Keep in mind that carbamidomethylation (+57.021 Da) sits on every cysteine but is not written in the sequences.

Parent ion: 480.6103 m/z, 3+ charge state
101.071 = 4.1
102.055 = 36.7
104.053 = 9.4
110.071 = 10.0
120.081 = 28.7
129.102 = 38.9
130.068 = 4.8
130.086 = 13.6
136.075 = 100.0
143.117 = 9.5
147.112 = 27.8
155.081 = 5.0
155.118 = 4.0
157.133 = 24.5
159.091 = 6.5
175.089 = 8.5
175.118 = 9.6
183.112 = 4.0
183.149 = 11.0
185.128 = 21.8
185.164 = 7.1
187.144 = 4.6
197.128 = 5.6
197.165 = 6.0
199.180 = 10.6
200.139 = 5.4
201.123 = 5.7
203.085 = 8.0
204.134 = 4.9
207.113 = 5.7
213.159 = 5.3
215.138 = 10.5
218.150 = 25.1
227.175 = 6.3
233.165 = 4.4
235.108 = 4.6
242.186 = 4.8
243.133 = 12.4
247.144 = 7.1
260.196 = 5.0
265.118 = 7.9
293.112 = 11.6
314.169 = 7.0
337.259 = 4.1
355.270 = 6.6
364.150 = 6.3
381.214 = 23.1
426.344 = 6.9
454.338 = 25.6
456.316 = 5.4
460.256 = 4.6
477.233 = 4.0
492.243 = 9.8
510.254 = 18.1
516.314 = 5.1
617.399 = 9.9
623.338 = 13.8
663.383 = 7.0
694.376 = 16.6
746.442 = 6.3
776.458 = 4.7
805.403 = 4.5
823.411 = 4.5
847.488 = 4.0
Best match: KLLVYEALEYAK
Match probability: 99%
Modified residues: none
Chemical formula: C69H110N14O19
Error: +1.3 ppm
Bond coverage: 10 of 11
Protein's organism: Homo sapiens
Neutral mass: 1438.809 Da
Residues whose order the peaks leave open: K1-L2
Labelled peaks:
136.075  immonium Y
129.102  y1-H2O
102.055  immonium E
147.112  y1
454.338  b4
218.150  y2
157.133  AL-CO internal
381.214  y3
185.128  AL internal
510.254  y4
694.376  y6
623.338  y5
130.086  y1-NH3
243.133  LE internal
293.112  YE internal
199.180  LL-CO internal
215.138  LE-CO internal
617.399  b5
492.243  y4-H2O
265.118  YE-CO internal
185.164  LV-CO internal
314.169  EAL internal
426.344  a4
355.270  b3
227.175  LL internal
364.150  YEA internal
746.442  b6
201.123  y2-NH3
207.113  YA-CO internal
200.139  y2-H2O
213.159  LV internal
242.186  b2
235.108  YA internal
805.403  y7-H2O
823.411  y7
337.259  b3-H2O
477.233  YEAL internal

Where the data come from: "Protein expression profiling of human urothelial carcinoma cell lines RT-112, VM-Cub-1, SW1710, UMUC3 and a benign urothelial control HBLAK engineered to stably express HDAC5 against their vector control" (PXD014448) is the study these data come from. Origin (species): Homo sapiens. Experimental condition: strain: VM-CUB-1; material: cultured cells; genotype: empty vector control; health: urothelial carcinoma; medium: DMEM GlutaMAX with 10% fetal calf serum. The peptides result from digestion with trypsin. The instrument in this experiment was Q Exactive; ions were fragmented by HCD.